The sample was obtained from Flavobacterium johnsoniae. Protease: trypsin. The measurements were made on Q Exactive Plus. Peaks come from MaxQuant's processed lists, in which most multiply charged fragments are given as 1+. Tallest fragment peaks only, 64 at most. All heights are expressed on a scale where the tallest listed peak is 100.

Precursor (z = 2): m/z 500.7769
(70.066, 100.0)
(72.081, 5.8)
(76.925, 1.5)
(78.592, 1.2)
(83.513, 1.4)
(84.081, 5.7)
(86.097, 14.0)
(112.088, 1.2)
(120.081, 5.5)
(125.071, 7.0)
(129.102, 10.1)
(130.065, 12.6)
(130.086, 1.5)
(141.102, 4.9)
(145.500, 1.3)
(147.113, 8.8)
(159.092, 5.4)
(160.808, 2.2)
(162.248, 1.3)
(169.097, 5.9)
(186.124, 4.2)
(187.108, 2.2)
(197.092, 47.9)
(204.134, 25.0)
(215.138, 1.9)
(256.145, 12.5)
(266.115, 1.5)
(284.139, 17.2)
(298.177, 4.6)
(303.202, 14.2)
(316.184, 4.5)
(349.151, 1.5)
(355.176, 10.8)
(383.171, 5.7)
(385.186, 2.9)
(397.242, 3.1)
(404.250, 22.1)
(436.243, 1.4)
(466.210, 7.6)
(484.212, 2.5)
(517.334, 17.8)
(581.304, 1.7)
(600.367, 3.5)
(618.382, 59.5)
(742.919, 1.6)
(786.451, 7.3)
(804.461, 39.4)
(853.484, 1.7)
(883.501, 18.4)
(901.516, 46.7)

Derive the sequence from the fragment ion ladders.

Precursor at m/z 500.7769 and 2+, hence neutral mass 999.539 Da.

We read the y series from the C-terminus, starting from water plus a proton (19.018):
y1 147.113: +128.095 = K
y2 204.134: +57.021 = G
y3 303.202: +99.068 = V
y4 404.250: +101.048 = T
y5 517.334: +113.084 = L/I
y6 618.382: +101.048 = T
y7 804.461: +186.079 = W
y8 901.516: +97.055 = P
From the final y ion to the full peptide (MH+): 99.03 = A with the terminal +27.99

In the b series, reading runs from the N-terminus and begins at a proton (1.007):
b ion 197.092: +196.085 = an unresolved gap
b ion 383.171: +186.079 = W

[Formyl]-APWTLTVGK is the matched peptide, and its calculated mass is 999.539 Da. Telling L from I takes more than these masses.

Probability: 85%
What each peak is: imm P (70.066) | imm V (72.081) | imm K-NH3 (84.081) | imm L/I (86.097) | y1-H2O (129.102) | y1-NH3 (130.086) | y1 (147.113) | imm W (159.092) | a2 (169.097) | y2-H2O (186.124) | y2-NH3 (187.108) | b2 (197.092) | y2 (204.134) | TL internal (215.138) | PW-CO internal (256.145) | PW internal (284.139) | TLT-H2O internal (298.177) | y3 (303.202) | TLT internal (316.184) | a3 (355.176) | b3 (383.171) | PWT internal (385.186) | y4 (404.250) | b4-H2O (466.210) | y5 (517.334) | y6-H2O (600.367) | y6 (618.382) | y7-H2O (786.451) | y7 (804.461) | y8-H2O (883.501) | y8 (901.516)